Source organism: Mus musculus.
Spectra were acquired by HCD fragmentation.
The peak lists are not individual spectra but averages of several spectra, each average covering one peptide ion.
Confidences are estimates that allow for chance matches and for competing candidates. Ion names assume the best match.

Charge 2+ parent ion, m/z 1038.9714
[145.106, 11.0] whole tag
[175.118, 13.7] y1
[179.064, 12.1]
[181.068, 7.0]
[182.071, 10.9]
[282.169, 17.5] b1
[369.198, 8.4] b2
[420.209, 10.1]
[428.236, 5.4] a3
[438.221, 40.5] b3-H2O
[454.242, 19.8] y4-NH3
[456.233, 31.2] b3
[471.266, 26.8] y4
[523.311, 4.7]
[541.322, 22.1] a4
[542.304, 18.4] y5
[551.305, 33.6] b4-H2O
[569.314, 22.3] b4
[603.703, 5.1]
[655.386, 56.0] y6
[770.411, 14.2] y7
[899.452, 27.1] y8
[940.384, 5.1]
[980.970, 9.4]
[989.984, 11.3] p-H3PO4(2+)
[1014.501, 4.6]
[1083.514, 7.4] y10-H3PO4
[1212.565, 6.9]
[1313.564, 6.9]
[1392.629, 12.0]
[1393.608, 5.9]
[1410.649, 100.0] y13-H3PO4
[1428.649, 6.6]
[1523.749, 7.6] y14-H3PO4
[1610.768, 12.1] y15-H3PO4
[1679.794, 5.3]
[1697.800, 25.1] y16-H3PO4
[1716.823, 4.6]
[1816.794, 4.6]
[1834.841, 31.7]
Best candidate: [+144.1021]-HSSLPTES[+79.9663]DEDIAPAQR (0.95)
Mods: an iTRAQ 4-plex tag on the N-terminus and phosphorylation on S8 | Molecular formula: C80[13C]3H134N24[15N]O35P | Matched intensity: 78% | Backbone bonds with an ion: 10 of 16 | Protein match: AP-3 complex subunit delta-1 (Ap3d1, O54774) | Location: 753-769 | Species: Mus musculus | Order taken from the database: P5-D9, P14-Q16